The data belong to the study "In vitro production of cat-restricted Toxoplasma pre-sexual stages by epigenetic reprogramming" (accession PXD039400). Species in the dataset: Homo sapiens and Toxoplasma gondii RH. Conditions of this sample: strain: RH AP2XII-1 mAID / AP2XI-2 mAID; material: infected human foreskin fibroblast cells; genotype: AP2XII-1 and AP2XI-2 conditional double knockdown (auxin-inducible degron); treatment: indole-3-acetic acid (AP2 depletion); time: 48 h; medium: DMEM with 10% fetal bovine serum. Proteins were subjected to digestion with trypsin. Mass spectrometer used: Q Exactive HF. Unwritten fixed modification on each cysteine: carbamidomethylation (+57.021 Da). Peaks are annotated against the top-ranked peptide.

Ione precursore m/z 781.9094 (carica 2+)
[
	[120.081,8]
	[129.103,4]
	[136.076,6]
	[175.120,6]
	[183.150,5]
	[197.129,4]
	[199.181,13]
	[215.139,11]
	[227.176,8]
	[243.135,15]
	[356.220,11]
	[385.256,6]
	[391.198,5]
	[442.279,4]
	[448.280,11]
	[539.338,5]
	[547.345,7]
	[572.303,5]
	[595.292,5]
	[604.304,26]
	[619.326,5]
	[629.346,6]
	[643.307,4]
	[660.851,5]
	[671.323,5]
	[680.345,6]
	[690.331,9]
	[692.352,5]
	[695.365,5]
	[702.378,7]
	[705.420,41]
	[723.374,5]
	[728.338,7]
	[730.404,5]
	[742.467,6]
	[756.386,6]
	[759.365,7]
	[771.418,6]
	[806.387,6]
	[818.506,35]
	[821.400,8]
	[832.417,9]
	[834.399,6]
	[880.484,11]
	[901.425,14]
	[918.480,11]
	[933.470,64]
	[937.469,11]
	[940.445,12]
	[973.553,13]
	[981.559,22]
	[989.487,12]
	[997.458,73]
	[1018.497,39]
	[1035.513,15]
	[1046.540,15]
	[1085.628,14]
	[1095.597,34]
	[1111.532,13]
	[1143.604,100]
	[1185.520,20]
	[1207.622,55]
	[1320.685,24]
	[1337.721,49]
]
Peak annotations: 1143.604 [y10-CH4SO], 997.458 [y8], 933.470 [y8-CH4SO], 604.304 [y10(2+)], 1320.685 [y11], 243.135 [b2], 940.445 [y7], 356.220 [b3], 215.139 [a2], 120.081 [F immonium], 175.120 [y1], 385.256 [y3], 595.292 [y10-H2O(2+)], 572.303 [y10-CH4SO(2+)], 660.851 [y11(2+)]
Possible peptides:
1. IELPLGCM[+15.9949]FTPLR (prob. 99%)
Chemical formula: C70H115N17O19S2; Error: +2.9 ppm; Bonds covered: 6 of 12; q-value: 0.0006; Protein's organism: Toxoplasma gondii; Measured neutral mass: 1561.804 Da; Order taken from the database: I1-E2, P4-L5, C7-T10, P11-L12